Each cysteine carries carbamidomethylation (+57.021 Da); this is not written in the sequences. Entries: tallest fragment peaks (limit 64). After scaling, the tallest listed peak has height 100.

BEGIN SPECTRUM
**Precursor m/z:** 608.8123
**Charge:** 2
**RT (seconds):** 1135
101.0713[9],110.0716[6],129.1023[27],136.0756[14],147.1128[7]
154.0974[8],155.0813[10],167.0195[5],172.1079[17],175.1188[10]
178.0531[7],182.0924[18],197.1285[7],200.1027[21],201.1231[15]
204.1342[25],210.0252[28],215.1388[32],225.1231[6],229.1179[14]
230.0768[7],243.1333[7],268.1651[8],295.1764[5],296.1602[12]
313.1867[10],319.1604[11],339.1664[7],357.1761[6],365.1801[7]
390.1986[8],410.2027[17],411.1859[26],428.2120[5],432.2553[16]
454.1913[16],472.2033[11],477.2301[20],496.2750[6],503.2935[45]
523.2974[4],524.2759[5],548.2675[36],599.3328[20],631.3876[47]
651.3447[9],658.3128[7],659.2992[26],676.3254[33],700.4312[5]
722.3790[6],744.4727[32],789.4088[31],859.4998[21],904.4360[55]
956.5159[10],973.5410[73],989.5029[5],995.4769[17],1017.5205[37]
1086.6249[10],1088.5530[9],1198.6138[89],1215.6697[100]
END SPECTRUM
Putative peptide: QAIDIQASADGK 99%
Modifications: none
Calculated monoisotopic mass: 1215.6095 Da
Precursor error: +0.4 ppm
Assigned peaks:
a1+	101.07
y1-H2O+	129.10
y1+	147.11
a2+	172.11
b2-H2O+	182.09
b2+	200.10
y2+	204.13
b3-H2O+	295.18
b3-NH3+	296.16
b3+	313.19
y3+	319.16
y4+	390.20
b4-H2O+	410.20
b4-NH3+	411.19
b4+	428.21
y5+	477.23
b5-NH3+	524.28
y6+	548.27
b6-H2O+	651.34
y7-H2O+	658.31
y7-NH3+	659.30
y7+	676.33
b7-H2O+	722.38
y8+	789.41
y9+	904.44
b10-H2O+	995.48
y10+	1017.52
y11+	1088.55
Apparently also in the isolation window: EINDLKAGSLR [z=2] - y1+ 175.12, b2+ 243.13, b3+ 357.18, y4+ 432.26, b4+ 472.20, y5+ 503.29, y6+ 631.39, y7+ 744.47, y8+ 859.50, y9+ 973.54, y10+ 1086.62

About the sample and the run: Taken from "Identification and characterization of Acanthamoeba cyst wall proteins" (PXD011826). The biological material was derived from Acanthamoeba castellanii str. Neff. Sample details: strain: Neff; material: purified mature cyst walls. The proteins were cleaved with trypsin.